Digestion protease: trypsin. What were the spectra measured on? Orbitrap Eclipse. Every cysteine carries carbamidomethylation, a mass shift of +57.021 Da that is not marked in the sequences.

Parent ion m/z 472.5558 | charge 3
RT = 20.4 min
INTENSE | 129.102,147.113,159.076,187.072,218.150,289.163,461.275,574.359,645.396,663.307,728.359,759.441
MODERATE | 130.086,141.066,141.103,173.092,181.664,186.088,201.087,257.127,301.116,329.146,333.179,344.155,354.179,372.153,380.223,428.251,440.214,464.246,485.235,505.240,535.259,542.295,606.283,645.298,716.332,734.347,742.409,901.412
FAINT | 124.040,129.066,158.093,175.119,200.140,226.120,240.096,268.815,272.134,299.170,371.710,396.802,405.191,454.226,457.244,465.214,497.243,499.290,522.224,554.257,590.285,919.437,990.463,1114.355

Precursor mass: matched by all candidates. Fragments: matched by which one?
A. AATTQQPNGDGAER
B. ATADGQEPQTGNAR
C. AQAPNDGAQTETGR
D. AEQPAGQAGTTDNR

D fits best. b and y ions matched in the spectrum: 1 for A, 2 for B, 1 for C and 12 for D.

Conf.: almost certain, 99%
Fragment matches:
- y1-NH3, 158.093
- a2, 173.092
- y1, 175.119
- b2, 201.087
- int(PAG), 226.120
- int(AGQ), 257.127
- y2-NH3, 272.134
- y2, 289.163
- b3, 329.146
- int(QPAG), 354.179
- b5, 497.243
- y4, 505.240
- y11-H2O++, 535.259
- b6, 554.257
- y5, 606.283
- y6-H2O, 645.298
- y6, 663.307
- y7-H2O, 716.332
- y7, 734.347
- y9-H2O, 901.412
- y9, 919.437
- y10, 990.463
Another precursor seems to contribute: GENALKDAK/2 at m/z 473.25, with y1 147.113, b2 187.072, y2 218.150, b3 301.116, y3 333.179, b4 372.153, y4 461.275, b5 485.235, y5 574.359, y6 645.396, b7 728.359, y7 759.441